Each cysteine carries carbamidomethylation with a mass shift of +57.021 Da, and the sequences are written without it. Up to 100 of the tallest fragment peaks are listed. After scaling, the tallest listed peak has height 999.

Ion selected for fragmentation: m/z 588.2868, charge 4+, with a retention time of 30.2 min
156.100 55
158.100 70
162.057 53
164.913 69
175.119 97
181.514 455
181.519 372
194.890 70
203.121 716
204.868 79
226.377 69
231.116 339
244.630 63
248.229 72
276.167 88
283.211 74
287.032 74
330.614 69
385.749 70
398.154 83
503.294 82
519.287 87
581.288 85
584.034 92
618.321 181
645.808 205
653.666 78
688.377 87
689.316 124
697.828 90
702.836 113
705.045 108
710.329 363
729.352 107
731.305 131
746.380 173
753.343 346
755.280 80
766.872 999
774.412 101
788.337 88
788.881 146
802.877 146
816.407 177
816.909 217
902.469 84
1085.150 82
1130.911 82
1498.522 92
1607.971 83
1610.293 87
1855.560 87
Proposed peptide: VLRGFDEECRDQVQDNLTR (0.99)
Modified residues: only the fixed ones; Formula: C96H156N32O35S; Calculated monoisotopic mass: 2349.1132 Da; Share of listed intensity explained: 20%; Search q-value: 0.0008; Protein match: glutathione-disulfide reductase (CHLRE_06g262100v5, A0A2K3DMT3); Position in protein: 229-247; Species: Chlamydomonas reinhardtii
Marked peaks: 175.119 [y1]; 276.167 [y2]; 503.294 [y4]; 584.034 [prec-17^4]; 618.321 [y5]; 688.377 [b6]; 689.316 [b11^2]; 702.836 [y11^2]; 729.352 [y6-17]; 746.380 [y6]; 753.343 [b12^2]; 802.877 [b13^2]

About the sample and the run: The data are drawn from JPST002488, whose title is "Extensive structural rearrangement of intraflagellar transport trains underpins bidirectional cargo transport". Taxon: Chlamydomonas reinhardtii. Proteolytic enzyme: trypsin. Acquisition instrument: Orbitrap Eclipse.